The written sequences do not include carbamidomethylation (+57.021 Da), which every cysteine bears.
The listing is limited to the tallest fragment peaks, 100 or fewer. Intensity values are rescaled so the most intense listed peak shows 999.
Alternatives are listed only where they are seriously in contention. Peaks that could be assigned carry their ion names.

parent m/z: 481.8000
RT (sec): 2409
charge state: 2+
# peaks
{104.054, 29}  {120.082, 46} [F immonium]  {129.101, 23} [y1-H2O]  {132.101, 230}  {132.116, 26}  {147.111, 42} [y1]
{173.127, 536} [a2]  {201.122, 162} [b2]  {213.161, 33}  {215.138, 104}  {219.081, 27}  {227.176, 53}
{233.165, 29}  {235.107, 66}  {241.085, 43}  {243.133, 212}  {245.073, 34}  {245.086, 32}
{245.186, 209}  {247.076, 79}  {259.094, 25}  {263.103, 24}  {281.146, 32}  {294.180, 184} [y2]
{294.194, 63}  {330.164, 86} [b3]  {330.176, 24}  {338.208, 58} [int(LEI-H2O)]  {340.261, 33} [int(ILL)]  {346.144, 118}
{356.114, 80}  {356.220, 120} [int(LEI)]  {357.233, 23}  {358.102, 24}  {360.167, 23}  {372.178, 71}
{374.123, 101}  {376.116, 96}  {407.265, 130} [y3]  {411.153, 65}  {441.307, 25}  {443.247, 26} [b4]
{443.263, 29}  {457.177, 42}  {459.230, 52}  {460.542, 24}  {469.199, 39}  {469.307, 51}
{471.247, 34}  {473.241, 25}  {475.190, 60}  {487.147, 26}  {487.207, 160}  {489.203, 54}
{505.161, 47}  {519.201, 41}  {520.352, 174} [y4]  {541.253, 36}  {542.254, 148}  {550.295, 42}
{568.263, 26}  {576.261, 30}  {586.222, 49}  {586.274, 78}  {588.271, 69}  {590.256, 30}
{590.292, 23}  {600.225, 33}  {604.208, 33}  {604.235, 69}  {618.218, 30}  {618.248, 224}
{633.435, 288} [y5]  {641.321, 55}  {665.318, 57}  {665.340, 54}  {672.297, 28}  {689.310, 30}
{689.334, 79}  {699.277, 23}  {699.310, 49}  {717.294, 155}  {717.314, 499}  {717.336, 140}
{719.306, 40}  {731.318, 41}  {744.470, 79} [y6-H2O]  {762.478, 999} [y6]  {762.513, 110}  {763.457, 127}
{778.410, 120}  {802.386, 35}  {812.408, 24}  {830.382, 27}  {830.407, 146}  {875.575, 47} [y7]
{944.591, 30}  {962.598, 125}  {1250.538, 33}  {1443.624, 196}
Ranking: {"SLEILLFK": "very strong, 99%"}
Chemical formula: C47H79N9O12
Precursor error: +0.7 ppm
Matched intensity: 34%
Backbone bonds with an ion: 7 of 7
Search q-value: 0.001
Residues whose order the peaks leave open: none

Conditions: Origin (species): Schistosoma haematobium. Adult/egg ES from 72 h serum-free Basch culture, tegument by freeze/thaw/vortex, SEA by urea/SDS lysis; OFFGEL fractionation (24 fractions) or in-solution trypsin digest; C18 nanoLC, TripleTOF 5600 DDA (IDA, top 20). Sample details: strain: Egyptian strain. Digestion: trypsin. Spectra from TripleTOF 5600.